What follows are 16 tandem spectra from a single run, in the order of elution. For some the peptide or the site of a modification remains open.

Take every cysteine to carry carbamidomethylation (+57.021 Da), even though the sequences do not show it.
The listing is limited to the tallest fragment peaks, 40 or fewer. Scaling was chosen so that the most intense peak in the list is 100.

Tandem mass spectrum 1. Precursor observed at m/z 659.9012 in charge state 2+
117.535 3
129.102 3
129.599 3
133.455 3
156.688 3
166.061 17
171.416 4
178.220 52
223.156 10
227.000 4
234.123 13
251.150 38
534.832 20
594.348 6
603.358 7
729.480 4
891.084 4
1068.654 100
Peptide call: IHPELLAKK[+114.0429]R
P(correct): 50%
Competing matches: IHPELLAK[+114.0429]KR (35%)
Peak identities, assuming the first: 729.48 [y5]; 1068.65 [y8]; 534.83 [y8(2+)]; 603.36 [y9(2+)]; 251.15 [b2]; 594.35 [y9-18(2+)]; 223.16 [a2]

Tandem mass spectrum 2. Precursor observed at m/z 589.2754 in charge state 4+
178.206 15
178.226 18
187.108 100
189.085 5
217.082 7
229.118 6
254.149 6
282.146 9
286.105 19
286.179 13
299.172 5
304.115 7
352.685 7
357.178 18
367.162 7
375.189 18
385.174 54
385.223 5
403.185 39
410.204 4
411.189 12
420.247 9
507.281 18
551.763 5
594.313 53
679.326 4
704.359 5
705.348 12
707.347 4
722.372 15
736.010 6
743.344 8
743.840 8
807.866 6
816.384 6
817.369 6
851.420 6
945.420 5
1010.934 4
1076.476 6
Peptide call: QAVEMKNDK[+114.0429]SEEEQSSSSVK
P(correct): 50%
Competing matches: QAVEMK[+114.0429]NDKSEEEQSSSSVK (40%)
Peak identities, assuming the first: 420.25 [y4]; 507.28 [y5]; 594.31 [y6]; 722.37 [y7]; 851.42 [y8]; 299.17 [b3]; 704.36 [y7-18]; 705.35 [y7-17]; 352.69 [y7-18(2+)]; 282.15 [b3-17]; 410.20 [b4-18]; 411.19 [b4-17]; 743.34 [b12-18(2+)]; 743.84 [b12-17(2+)]; 807.87 [b13-18(2+)]

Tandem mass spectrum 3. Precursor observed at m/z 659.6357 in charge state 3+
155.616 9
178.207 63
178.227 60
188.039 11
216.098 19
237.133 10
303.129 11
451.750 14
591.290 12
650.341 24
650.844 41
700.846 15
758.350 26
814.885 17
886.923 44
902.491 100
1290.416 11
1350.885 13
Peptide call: GM[+15.9949]GSLDAMDK[+114.0429]HLSSQNR
P(correct): 90%
Molecular formula: C77H129N27O30S2
Matched intensity: 25%
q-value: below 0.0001
Peak identities: 591.29 [y5]; 700.85 [y11(2+)]; 758.35 [y12(2+)]; 814.89 [y13(2+)]; 886.92 [y15(2+)]; 303.13 [int(SSQ)]

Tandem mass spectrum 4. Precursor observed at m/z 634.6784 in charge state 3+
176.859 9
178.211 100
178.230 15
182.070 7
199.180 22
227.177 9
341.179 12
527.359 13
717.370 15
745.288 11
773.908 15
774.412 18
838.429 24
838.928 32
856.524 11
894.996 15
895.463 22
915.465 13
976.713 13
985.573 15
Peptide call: ILELDQFKGQQGQK[+114.0429]R
P(correct): 85%
Competing matches: ILELDQFK[+114.0429]GQQGQKR (5%)
Molecular formula: C82H136N26O26
Matched intensity: 38%
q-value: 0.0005
Peak identities, assuming the first: 915.47 [y7]; 717.37 [y11(2+)]; 773.91 [y12(2+)]; 838.43 [y13(2+)]; 227.18 [b2]; 199.18 [a2]; 774.41 [y12(2+) iso1]; 838.93 [y13(2+) iso1]

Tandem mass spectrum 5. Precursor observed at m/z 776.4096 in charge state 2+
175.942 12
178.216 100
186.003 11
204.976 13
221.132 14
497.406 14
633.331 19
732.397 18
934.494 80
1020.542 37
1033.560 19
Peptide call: GVTFNVTTVDTK[+114.0429]R
P(correct): 90%
Molecular formula: C66H110N20O23
Matched intensity: 40%
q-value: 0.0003
Peak identities: 633.33 [y4]; 732.40 [y5]; 934.49 [y7]; 1033.56 [y8]

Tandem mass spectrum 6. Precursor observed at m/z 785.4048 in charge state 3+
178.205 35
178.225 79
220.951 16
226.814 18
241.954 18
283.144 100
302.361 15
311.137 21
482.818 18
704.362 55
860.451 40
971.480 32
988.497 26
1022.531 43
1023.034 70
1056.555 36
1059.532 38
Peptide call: YFSEADKIK[+114.0429]VAQGVSGAVQDK
P(correct): 45%
Competing matches: YFSEADK[+114.0429]IKVAQGVSGAVQDK (45%)
Peak identities, assuming the first: 704.36 [y7]; 860.45 [y9]; 988.50 [y10]; 1059.53 [y11]; 1022.53 [y19(2+)]; 311.14 [b2]; 971.48 [y10-17]; 283.14 [a2]; 1023.03 [y19(2+) iso1]

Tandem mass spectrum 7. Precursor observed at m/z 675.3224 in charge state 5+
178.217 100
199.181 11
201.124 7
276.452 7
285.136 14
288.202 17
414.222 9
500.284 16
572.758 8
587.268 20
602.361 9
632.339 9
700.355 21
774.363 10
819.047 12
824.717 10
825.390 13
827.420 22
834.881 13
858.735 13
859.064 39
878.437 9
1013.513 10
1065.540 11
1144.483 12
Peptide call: TPSSDVLVFDYTK[+114.0429]HPSKPDPSGECNPDLR
P(correct): 80%
Competing matches: TPSSDVLVFDYTKHPSK[+114.0429]PDPSGECNPDLR (10%)
Peak identities, assuming the first: 288.20 [y2]; 500.28 [y4]; 774.36 [y6]; 1144.48 [y10]; 572.76 [y10(2+)]; 834.88 [y15(2+)]; 858.74 [y21(3+)]; 587.27 [b6]; 700.36 [b7]; 859.06 [y21(3+) iso1]

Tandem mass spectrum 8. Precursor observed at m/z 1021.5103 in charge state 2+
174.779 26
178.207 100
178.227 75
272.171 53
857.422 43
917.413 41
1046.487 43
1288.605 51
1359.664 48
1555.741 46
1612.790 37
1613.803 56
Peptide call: GSAITGPVAK[+114.0429]ECADLWPR
P(correct): 90%
Molecular formula: C88H140N26O28S
Matched intensity: 67%
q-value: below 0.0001
Peak identities: 272.17 [y2]; 917.41 [y7]; 1046.49 [y8]; 1288.61 [y9]; 1359.66 [y10]; 1555.74 [y12]; 1612.79 [y13]; 857.42 [y14(2+)]; 1613.80 [y13 iso1]

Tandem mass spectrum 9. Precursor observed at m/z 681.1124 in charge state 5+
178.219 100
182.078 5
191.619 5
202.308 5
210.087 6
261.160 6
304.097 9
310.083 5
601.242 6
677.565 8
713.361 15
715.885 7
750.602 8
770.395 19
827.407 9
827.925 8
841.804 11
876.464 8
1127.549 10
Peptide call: DGMVSFHDNPEK[+114.0429]YNNPAMLHNIDQEMLK
P(correct): 60%
Competing matches: something unlisted (40%)
Peak identities: 876.46 [y7]; 1127.55 [y9]; 770.40 [y13(2+)]; 827.41 [y14(2+)]; 304.10 [b3]; 713.36 [y12-17(2+)]

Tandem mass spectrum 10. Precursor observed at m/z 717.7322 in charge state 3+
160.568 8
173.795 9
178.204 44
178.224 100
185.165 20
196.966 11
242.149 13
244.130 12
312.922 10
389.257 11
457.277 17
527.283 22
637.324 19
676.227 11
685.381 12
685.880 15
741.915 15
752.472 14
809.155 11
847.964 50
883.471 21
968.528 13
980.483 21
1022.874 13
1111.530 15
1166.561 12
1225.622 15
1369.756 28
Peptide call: SKGLAPDLPEDLYHLIK[+114.0429]K
P(correct): 70%
Competing matches: SKGLAPDLPEDLYHLIKK[+114.0429] (20%)
Peak identities, assuming the first: 389.26 [y2]; 752.47 [y5]; 1369.76 [y10]; 685.38 [y10(2+)]; 741.92 [y11(2+)]; 847.96 [y13(2+)]; 883.47 [y14(2+)]; 968.53 [y16(2+)]; 457.28 [b5]; 242.15 [int(GLA)]; 685.88 [y10(2+) iso1]

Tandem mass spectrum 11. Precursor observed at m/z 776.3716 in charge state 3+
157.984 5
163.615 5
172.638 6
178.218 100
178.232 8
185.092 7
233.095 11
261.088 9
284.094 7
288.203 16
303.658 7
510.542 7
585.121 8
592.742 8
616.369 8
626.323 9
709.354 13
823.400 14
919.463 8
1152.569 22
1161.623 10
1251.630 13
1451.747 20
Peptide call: EMESNWVSLVSK[+114.0429]NYEIER
P(correct): 90%
Molecular formula: C100H155N27O35S
Matched intensity: 35%
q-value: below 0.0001
Peak identities: 709.35 [y5]; 823.40 [y6]; 1152.57 [y8]; 1251.63 [y9]; 626.32 [y9(2+)]; 1451.75 [y11]; 261.09 [b2]; 233.10 [a2]

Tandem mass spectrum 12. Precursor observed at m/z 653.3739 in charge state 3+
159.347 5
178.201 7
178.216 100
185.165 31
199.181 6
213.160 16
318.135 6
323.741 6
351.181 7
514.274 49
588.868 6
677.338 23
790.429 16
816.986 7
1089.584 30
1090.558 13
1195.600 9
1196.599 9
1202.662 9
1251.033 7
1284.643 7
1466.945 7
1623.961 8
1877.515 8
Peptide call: VLITTDLLGK[+114.0429]LYPQNR
P(correct): 90%
Molecular formula: C88H148N24O26
Matched intensity: 44%
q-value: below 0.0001
Peak identities: 514.27 [y4]; 677.34 [y5]; 790.43 [y6]; 1089.58 [y8]; 1202.66 [y9]; 213.16 [b2]; 185.17 [a2]

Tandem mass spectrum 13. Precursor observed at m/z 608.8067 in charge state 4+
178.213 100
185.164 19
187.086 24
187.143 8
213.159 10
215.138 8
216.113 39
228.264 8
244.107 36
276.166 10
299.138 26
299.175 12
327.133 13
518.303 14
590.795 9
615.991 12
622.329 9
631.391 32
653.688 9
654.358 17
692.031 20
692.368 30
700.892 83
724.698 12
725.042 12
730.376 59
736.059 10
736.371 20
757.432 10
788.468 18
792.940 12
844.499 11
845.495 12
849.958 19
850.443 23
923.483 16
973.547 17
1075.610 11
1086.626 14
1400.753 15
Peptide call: GWDDLFNK[+114.0429]VKEHINSVSAMK
P(correct): 65%
Competing matches: GWDDLFNKVK[+114.0429]EHINSVSAMK (20%)
Peak identities, assuming the first: 622.33 [y6]; 736.37 [y7]; 792.94 [y13(2+)]; 849.96 [y14(2+)]; 923.48 [y15(2+)]; 615.99 [y15(3+)]; 653.69 [y16(3+)]; 692.03 [y17(3+)]; 730.38 [y18(3+)]; 244.11 [b2]; 216.11 [a2]; 692.37 [y17(3+) iso1]

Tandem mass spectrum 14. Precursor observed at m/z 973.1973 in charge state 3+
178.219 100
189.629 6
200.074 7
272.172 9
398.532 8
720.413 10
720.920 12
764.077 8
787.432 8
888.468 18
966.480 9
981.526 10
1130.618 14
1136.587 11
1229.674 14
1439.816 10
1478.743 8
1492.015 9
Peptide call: VPAGNWVLIEGVDQPIVK[+114.0429]TATITEPR
P(correct): 60%
Competing matches: something unlisted (40%)
Peak identities: 272.17 [y2]; 787.43 [y7]; 888.47 [y8]; 1130.62 [y9]; 1229.67 [y10]; 1439.82 [y12]; 720.41 [y12(2+)]; 1478.74 [b14]; 720.92 [y12(2+) iso1]

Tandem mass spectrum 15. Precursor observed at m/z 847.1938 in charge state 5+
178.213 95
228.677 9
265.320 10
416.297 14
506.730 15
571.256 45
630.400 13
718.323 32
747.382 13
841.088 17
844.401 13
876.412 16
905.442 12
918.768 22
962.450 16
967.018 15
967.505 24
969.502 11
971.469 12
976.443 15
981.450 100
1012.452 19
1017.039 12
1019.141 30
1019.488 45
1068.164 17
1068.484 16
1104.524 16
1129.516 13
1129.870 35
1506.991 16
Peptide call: CPEALFQPSFLGMESCGIHETTFNSIMK[+114.0429]CDVDIRK
P(correct): 90%
Molecular formula: C181H283N49O58S5
Matched intensity: 49%
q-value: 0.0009
Peak identities: 416.30 [y3]; 630.40 [y5]; 905.44 [y7]; 971.47 [y15(2+)]; 1104.52 [y17(2+)]; 918.77 [y22(3+)]; 962.45 [y23(3+)]; 981.45 [y24(3+)]; 1019.14 [y25(3+)]; 1068.16 [y26(3+)]; 1129.52 [y28(3+)]; 571.26 [b5]; 718.32 [b6]; 1012.45 [b9-18]

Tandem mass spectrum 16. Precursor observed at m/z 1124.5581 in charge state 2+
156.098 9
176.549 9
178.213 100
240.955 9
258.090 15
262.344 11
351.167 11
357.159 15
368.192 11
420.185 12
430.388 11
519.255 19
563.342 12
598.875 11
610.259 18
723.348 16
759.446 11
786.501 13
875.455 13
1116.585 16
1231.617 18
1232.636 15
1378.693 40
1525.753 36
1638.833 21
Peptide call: [-17.0265]-QAAPCVLFFDELDSIAK[+114.0429]AR
P(correct): 90%
Molecular formula: C100H154N26O31S
Matched intensity: 43%
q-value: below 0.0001
Peak identities: 759.45 [y6]; 1116.59 [y9]; 1231.62 [y10]; 1378.69 [y11]; 1525.75 [y12]; 1638.83 [y13]; 351.17 [b4]; 610.26 [b6]; 723.35 [b7]; 357.16 [int(PCV)]

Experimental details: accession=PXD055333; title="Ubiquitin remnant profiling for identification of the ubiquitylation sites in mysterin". The sample analysed here came from Homo sapiens. Sample conditions: strain: HEK293T; material: cells; genotype: mysterin wild type overexpression; extract: K-ε-GG ubiquitin remnant peptide enrichment. The peptides result from digestion with trypsin. Fragmentation by HCD; spectra measured on Orbitrap Fusion Lumos.